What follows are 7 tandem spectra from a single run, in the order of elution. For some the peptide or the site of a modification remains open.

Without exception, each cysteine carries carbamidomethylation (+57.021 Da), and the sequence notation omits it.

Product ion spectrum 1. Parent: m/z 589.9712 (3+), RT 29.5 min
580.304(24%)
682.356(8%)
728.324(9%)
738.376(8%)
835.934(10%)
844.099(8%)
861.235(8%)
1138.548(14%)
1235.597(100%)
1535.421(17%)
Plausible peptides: {"IYQKPESNDIYELR": "fairly confident"}
PTMs: none
Calculated monoisotopic mass: 1766.8839 Da
Precursor error: +4.4 ppm
Cleavages seen: 4 of 13
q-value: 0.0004
Peak assignments:
  580.304 y4
  1138.548 y9
  1235.597 y10
  682.356 y11²⁺

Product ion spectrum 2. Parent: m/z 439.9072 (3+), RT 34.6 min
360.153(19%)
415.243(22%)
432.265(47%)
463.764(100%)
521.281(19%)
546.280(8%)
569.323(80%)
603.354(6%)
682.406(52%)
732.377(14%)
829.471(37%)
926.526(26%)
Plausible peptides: {"IYDPFLHGISR": "confident"}
PTMs: none
Calculated monoisotopic mass: 1316.6877 Da
Precursor error: +9.1 ppm
Cleavages seen: 6 of 10
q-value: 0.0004
Source protein: Protein TIC 214 (TIC214, P56785)
Location: 484-494
Peak assignments:
  432.265 y4
  569.323 y5
  682.406 y6
  829.471 y7
  415.243 y7²⁺
  926.526 y8
  463.764 y8²⁺
  521.281 y9²⁺

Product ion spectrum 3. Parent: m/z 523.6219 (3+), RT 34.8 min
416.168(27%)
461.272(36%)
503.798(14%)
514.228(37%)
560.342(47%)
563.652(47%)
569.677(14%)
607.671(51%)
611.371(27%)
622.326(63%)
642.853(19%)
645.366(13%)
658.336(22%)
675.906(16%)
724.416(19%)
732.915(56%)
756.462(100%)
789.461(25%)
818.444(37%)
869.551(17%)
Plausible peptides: {"NGLDYHLPVVGGISK": "fairly confident"}
PTMs: none
Calculated monoisotopic mass: 1567.8358 Da
Precursor error: +5.1 ppm
Cleavages seen: 5 of 14
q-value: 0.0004
Peak assignments:
  461.272 y5
  560.342 y6
  756.462 y8
  869.551 y9
  642.853 y12²⁺

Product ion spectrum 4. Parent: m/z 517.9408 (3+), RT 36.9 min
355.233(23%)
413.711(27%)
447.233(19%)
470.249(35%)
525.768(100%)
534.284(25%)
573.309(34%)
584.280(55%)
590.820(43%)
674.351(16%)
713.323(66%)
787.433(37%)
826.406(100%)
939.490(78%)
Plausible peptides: {"EELLQLLEHDNAK": "confident"}
PTMs: none
Calculated monoisotopic mass: 1550.7940 Da
Precursor error: +4.2 ppm
Cleavages seen: 6 of 12
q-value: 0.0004
Peak assignments:
  584.280 y5
  713.323 y6
  826.406 y7
  413.711 y7²⁺
  939.490 y8
  470.249 y8²⁺
  534.284 y9²⁺
  590.820 y10²⁺
  525.768 y9-NH3²⁺
  355.233 int LLQ

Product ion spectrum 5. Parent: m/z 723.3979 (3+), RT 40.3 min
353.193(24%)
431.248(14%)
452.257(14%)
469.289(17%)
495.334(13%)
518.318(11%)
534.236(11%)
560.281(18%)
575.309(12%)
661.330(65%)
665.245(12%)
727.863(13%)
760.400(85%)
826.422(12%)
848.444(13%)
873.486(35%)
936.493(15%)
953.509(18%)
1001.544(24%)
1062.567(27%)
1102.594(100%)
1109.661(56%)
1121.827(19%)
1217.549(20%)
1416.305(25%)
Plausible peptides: {"QLQVIDQQITQLVTEQQR": "fairly confident"}
PTMs: none
Calculated monoisotopic mass: 2167.1597 Da
Precursor error: +5.6 ppm
Cleavages seen: 7 of 17
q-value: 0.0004
Peak assignments:
  560.281 y4
  661.330 y5
  760.400 y6
  873.486 y7
  1001.544 y8
  1102.594 y9
  953.509 b8
  452.257 b4-NH3
  936.493 b8-NH3

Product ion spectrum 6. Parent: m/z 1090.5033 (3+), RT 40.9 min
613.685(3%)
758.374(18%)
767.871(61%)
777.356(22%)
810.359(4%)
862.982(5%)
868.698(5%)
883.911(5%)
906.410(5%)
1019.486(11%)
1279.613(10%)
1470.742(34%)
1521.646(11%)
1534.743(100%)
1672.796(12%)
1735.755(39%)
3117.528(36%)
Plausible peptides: {"LMDYGFHGPTM[+15.9949]SWPVPGTLM[+15.9949]IEPTESESK": "doubtful", "LM[+15.9949]DYGFHGPTMSWPVPGTLM[+15.9949]IEPTESESK": "doubtful"}
The fragments leave the site open.
Peak assignments for the first candidate:
  777.356 y7
  906.410 y8
  1019.486 y9
  1279.613 y11
  1534.743 y14
  767.871 y14²⁺
  1735.755 b15
  1470.742 y14-CH4SO
  1521.646 b13-H2O

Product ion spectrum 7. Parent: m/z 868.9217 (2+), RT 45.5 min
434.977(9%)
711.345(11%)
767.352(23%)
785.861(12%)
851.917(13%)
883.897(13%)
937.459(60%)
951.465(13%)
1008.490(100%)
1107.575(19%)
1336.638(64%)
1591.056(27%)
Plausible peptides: {"DATLNDVAGLFCGLDR": "fairly confident"}
PTMs: only the fixed ones
Calculated monoisotopic mass: 1735.8199 Da
Precursor error: +5.1 ppm
Cleavages seen: 5 of 15
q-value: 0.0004
Peak assignments:
  767.352 y6
  937.459 y8
  1008.490 y9
  1107.575 y10
  1336.638 y12

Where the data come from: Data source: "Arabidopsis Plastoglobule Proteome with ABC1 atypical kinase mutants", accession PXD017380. organism=Arabidopsis thaliana. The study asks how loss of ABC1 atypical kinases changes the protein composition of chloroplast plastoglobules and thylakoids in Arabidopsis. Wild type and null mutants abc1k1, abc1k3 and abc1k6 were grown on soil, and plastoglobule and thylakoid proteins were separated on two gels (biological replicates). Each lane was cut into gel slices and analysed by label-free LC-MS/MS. Sample conditions: strain: Col-0; time: 2.5 weeks growth; medium: soil, 16 hour photoperiod. Digestion of the proteins employed trypsin. Run on Q Exactive.